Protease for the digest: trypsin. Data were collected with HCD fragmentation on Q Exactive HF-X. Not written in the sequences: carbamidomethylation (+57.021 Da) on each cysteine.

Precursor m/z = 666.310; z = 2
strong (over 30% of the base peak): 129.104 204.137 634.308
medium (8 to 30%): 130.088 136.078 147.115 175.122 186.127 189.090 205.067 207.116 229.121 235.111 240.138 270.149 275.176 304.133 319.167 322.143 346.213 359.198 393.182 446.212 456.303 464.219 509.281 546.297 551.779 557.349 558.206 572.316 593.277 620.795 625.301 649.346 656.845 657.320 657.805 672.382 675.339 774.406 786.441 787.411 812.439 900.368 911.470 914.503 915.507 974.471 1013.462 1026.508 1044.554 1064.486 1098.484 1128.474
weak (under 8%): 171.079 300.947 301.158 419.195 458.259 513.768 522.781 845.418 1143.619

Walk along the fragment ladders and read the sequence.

At charge 2+, a precursor m/z of 666.310 gives a neutral mass of 1330.605 Da.

Reading the y ions from the C-terminus, with water plus a proton (19.018) as the start:
y1 147.115: +128.097 = K
y2 204.137: +57.022 = G
y3 319.167: +115.030 = D
y5 546.297: +227.130 = a gap that fits A + R, or L/I + N, or Q + V (order open)
y6 675.339: +129.042 = E
y7 774.406: +99.067 = V
y8 911.470: +137.064 = H
y9 1026.508: +115.038 = D
The gap from the last y ion to the whole peptide (MH+) is 305.10, which corresponds to an open gap

With a proton (1.007) as the starting point, the b ladder from the N-terminus reads:
b2 205.067: +204.060 = a gap that fits G + M(+15.99) (order open)
b? 558.206: +353.139 = an open gap
b? 900.368: +342.162 = a gap that fits R + W (order open)
b? 1128.474: +228.106 = a gap that fits D + L/I, or E + V, or M + P (order open)
What is left from the last b ion to MH+ less water: 185.13 = a gap that fits G + K (order open)

Across the two ladders, b 205.067 to the complement of y 1026.508: 101.04 = T
Across the two ladders, b 900.368 to the complement of y 546.297: 114.05 = N
Across the two ladders, b 900.368 to the complement of y 319.167: 113.08 = L/I

Result: [gap 204.060]TDHVENLDGK, incomplete where a mass is shown. Each L may be isoleucine.

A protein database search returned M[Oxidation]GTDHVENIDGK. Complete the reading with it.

204.060: M[Oxidation]G, 204.057 by calculation
Peptide mass: 1330.582 Da (calculated).

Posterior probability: 99%
Peak identities:
y(1)-H2O: 129.10
y(1)-NH3: 130.09
y(1): 147.12
y(2)-H2O: 186.13
y(2): 204.14
b(2): 205.07
y(3)-H2O: 301.16
y(3): 319.17
y(5): 546.30
b(5): 558.21
b(6)-CH4SO: 593.28
p-CH4SO(2+): 634.31
y(6): 675.34
y(7): 774.41
b(8): 900.37
y(8): 911.47
y(9): 1026.51
b(10)-CH4SO: 1064.49
b(10): 1128.47